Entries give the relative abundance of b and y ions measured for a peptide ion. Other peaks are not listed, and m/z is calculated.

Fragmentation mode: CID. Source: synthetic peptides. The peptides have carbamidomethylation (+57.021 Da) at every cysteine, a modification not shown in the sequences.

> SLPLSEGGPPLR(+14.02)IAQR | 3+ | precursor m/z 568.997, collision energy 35
201.12 -> I=7 b2
482.81 -> I=7 y8++
511.32 -> I=14 y9++
539.83 -> I=21 y10++
604.35 -> I=7 y11++
647.86 -> I=21 y12++
752.93 -> I=100 y14++

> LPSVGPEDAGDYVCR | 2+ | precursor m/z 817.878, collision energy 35
298.18 -> I=6 b3
335.15 -> I=7 y2
397.24 -> I=8 b4
434.22 -> I=8 y3
454.27 -> I=8 b5
478.20 -> I=2 y8++
542.72 -> I=2 y9++
551.32 -> I=9 b6
591.25 -> I=21 y10++
597.28 -> I=45 y4
619.76 -> I=16 y11++
669.29 -> I=16 y12++
680.36 -> I=8 b7
712.31 -> I=17 y5
761.34 -> I=52 y14++
769.33 -> I=31 y6
795.39 -> I=42 b8
840.37 -> I=50 y7
866.43 -> I=4 b9
955.39 -> I=23 y8
1038.47 -> I=24 b11
1084.44 -> I=5 y9
1181.49 -> I=65 y10
1201.54 -> I=3 b12
1238.51 -> I=100 y11
1300.61 -> I=3 b13
1337.58 -> I=16 y12
1424.61 -> I=19 y13
1460.64 -> I=2 b14

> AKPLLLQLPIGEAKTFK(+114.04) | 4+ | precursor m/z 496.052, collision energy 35
200.14 -> I=5 b2
261.16 -> I=10 y1
262.18 -> I=2 b5++
318.73 -> I=6 b6++
354.71 -> I=2 y5++
368.87 -> I=32 y9+++
382.76 -> I=13 b7++
406.57 -> I=8 y10+++
408.22 -> I=2 y2
410.28 -> I=2 b4
439.30 -> I=19 b8++
447.74 -> I=5 y7++
449.25 -> I=6 y11+++
486.95 -> I=6 y12+++
487.82 -> I=10 b9++
504.28 -> I=1 y8++
523.36 -> I=7 b5
524.64 -> I=3 y13+++
525.33 -> I=4 b15+++
544.37 -> I=2 b10++
552.81 -> I=100 y9++
574.35 -> I=2 b16+++
594.69 -> I=15 y15+++
609.35 -> I=30 y10++
636.44 -> I=6 b6
637.37 -> I=4 y4
673.38 -> I=8 y11++
708.40 -> I=1 y5
729.92 -> I=1 y12++
764.50 -> I=6 b7
877.59 -> I=6 b8
894.47 -> I=2 y7

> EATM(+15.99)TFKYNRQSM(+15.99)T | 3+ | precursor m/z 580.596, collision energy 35
267.10 -> I=10 y2
302.13 -> I=7 b3
354.13 -> I=10 y3
413.19 -> I=10 b7++
449.17 -> I=7 b4
458.20 -> I=7 y7++
482.19 -> I=10 y4
522.25 -> I=27 y8++
550.22 -> I=17 b5
551.75 -> I=3 b9++
595.78 -> I=17 y9++
629.80 -> I=7 b10++
638.29 -> I=20 y5
646.31 -> I=73 y10++
693.83 -> I=10 b11++
697.29 -> I=7 b6
719.83 -> I=40 y11++
737.34 -> I=20 b12++
752.34 -> I=13 y6
770.35 -> I=50 y12++
810.86 -> I=100 b13++
915.40 -> I=10 y7

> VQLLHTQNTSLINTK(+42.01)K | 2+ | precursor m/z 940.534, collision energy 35
317.22 -> I=11 y2
341.22 -> I=17 b3
418.27 -> I=14 y3
454.30 -> I=5 b4
467.76 -> I=1 b8++
518.28 -> I=2 b9++
532.31 -> I=39 y4
561.80 -> I=1 b10++
591.36 -> I=30 b5
594.83 -> I=2 y10++
618.34 -> I=2 b11++
645.39 -> I=28 y5
674.88 -> I=4 b12++
692.41 -> I=20 b6
713.89 -> I=57 y12++
731.90 -> I=1 b13++
758.48 -> I=17 y6
770.43 -> I=32 y13++
782.43 -> I=4 b14++
820.47 -> I=17 b7
826.97 -> I=57 y14++
845.51 -> I=25 y7
867.48 -> I=10 b15++
891.00 -> I=6 y15++
946.56 -> I=9 y8
1035.56 -> I=12 b9
1060.60 -> I=34 y9
1122.59 -> I=8 b10
1188.66 -> I=36 y10
1235.67 -> I=24 b11
1289.71 -> I=100 y11
1348.76 -> I=66 b12
1426.76 -> I=72 y12
1462.80 -> I=22 b13
1539.85 -> I=10 y13
1563.85 -> I=10 b14
1652.93 -> I=5 y14
1733.95 -> I=4 b15

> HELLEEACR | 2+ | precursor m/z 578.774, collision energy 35
175.12 -> I=2 y1
247.14 -> I=1 b4++
267.11 -> I=33 b2
335.15 -> I=3 y2
376.18 -> I=2 b6++
380.19 -> I=12 b3
389.18 -> I=3 y6++
406.19 -> I=14 y3
491.72 -> I=2 b8++
493.28 -> I=16 b4
510.24 -> I=3 y8++
535.23 -> I=23 y4
622.32 -> I=10 b5
664.27 -> I=37 y5
751.36 -> I=8 b6
777.36 -> I=47 y6
822.40 -> I=3 b7
890.44 -> I=100 y7
982.43 -> I=3 b8
1019.48 -> I=34 y8

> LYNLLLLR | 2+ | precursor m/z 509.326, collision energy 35
175.12 -> I=12 y1
277.15 -> I=32 b2
288.20 -> I=30 y2
391.20 -> I=32 b3
401.29 -> I=44 y3
452.78 -> I=11 y7++
504.28 -> I=5 b4
514.37 -> I=27 y4
617.37 -> I=26 b5
627.46 -> I=30 y5
730.45 -> I=25 b6
741.50 -> I=100 y6
843.53 -> I=11 b7
904.56 -> I=9 y7

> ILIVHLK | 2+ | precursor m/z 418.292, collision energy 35
147.11 -> I=1 y1
227.18 -> I=30 b2
260.20 -> I=3 y2
305.21 -> I=3 y5++
340.26 -> I=4 b3
361.75 -> I=6 y6++
397.26 -> I=3 y3
496.32 -> I=16 y4
576.39 -> I=3 b5
609.41 -> I=100 y5
689.47 -> I=3 b6
722.49 -> I=12 y6

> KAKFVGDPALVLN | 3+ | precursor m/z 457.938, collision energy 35
133.06 -> I=5 y1
246.14 -> I=17 y2
345.21 -> I=2 y3
514.30 -> I=11 b10++
563.83 -> I=49 b11++
620.38 -> I=100 b12++

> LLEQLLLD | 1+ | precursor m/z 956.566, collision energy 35
484.28 -> I=3 b4
597.36 -> I=18 b5
601.36 -> I=2 y5
710.44 -> I=65 b6
730.40 -> I=3 y6
823.53 -> I=100 b7
843.48 -> I=2 y7

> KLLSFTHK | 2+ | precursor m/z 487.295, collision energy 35
147.11 -> I=5 y1
242.19 -> I=12 b2
266.65 -> I=6 y4++
284.17 -> I=3 y2
355.27 -> I=12 b3
366.71 -> I=4 y6++
385.22 -> I=7 y3
414.24 -> I=15 b7++
423.25 -> I=24 y7++
442.30 -> I=6 b4
532.29 -> I=9 y4
589.37 -> I=4 b5
619.32 -> I=33 y5
690.42 -> I=6 b6
732.40 -> I=91 y6
827.48 -> I=56 b7
845.49 -> I=100 y7

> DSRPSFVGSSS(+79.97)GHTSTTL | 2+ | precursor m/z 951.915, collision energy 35
359.17 -> I=7 b3
467.22 -> I=1 b9++
522.28 -> I=5 y5
543.25 -> I=1 b5
659.34 -> I=3 y6
690.32 -> I=4 b6
691.28 -> I=2 b13++
716.36 -> I=2 y7
724.31 -> I=2 y14++
741.80 -> I=2 b14++
772.84 -> I=1 y15++
785.32 -> I=1 b15++
789.39 -> I=10 b7
846.41 -> I=9 b8
850.89 -> I=2 y16++
883.36 -> I=4 y8
886.37 -> I=1 b17++
894.40 -> I=100 y17++
933.44 -> I=15 b9
1057.42 -> I=1 y10
1114.44 -> I=3 y11
1187.47 -> I=1 b11
1213.51 -> I=1 y12
1244.49 -> I=2 b12
1360.58 -> I=3 y13
1381.55 -> I=4 b13
1544.66 -> I=3 y15